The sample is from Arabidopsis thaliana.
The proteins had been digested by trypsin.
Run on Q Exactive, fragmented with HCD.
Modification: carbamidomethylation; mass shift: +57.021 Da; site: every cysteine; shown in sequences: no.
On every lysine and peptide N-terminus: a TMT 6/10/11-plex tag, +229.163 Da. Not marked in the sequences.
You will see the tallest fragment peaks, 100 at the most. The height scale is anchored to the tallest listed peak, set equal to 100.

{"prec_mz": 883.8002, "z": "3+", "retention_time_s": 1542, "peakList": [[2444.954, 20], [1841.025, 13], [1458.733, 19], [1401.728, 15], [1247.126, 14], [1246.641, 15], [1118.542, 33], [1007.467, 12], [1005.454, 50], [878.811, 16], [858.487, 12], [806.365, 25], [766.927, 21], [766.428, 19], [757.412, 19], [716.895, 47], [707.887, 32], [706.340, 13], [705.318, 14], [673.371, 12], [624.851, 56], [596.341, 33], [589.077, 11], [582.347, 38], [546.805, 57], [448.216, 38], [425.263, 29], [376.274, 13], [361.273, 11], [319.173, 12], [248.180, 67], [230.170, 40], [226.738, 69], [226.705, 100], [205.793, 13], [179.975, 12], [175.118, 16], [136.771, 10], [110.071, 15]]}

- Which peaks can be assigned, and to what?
  - 175.118: y1 +R
- 319.173: y3 +GS
- 448.216: y4 +E
- 705.318: y7 +AAD
- 806.365: y8 +T
- 1005.454: y10 +AQ
- 1118.542: y11 +I
- 1458.733: y15
- 425.263: b3++ +FKD
- 546.805: b5++ +EN
- 596.341: b6++ +V
- 624.851: b7++ +G
- 673.371: b8++ +P
- 716.895: b9++ +S
- 766.428: b10++ +V
- 858.487: b12++ +IA
- 707.887: b9-H2O++
- 757.412: b10-H2O++
- 230.170: whole tag
- 766.927: b10++ 13C

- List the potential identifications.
  FKDENVGPSVIAQTAADEGSR
Conf.: near certain, 99%